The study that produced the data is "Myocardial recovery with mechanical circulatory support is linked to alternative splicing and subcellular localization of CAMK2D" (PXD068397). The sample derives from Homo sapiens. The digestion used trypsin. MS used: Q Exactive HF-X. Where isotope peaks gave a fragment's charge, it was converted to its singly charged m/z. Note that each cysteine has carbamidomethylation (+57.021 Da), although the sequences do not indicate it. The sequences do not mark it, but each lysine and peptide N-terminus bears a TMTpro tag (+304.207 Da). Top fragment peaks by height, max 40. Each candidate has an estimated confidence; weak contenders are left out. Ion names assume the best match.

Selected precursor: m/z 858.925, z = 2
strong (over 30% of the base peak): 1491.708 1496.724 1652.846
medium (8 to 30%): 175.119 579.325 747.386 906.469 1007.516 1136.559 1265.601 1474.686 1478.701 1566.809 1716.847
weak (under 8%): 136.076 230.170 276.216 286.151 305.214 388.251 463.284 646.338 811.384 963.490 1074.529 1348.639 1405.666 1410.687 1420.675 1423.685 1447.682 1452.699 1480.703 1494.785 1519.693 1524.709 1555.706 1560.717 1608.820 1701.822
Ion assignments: 175.12: y1, 579.33: y4, 906.47: y7, 1007.52: y8, 1136.56: y9, 1265.60: y10, 811.38: b4, 286.15: y2-NH3, 646.34: b3-CH4SO, 747.39: b4-CH4SO, 1074.53: b7-CH4SO, 1524.71: b10-H2O, 1716.85: parent, 136.08: immonium Y, 305.21: tag ion
Likeliest peptide: M[+15.9949]EETPTEYLQR, 0.99
PTMs: oxidation on M1
Formula: C67[13C]7H118N16[15N]2O26S
Theoretical neutral mass: 1715.8361 Da
Explained intensity: 27%
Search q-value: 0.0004
From protein: ATP-binding cassette sub-family F member 1 (ABCF1, Q8NE71)
Organism: Homo sapiens
Precursor neutral mass: 1715.835 Da
Residues the ladder does not order: P5-E7, Y8-Q10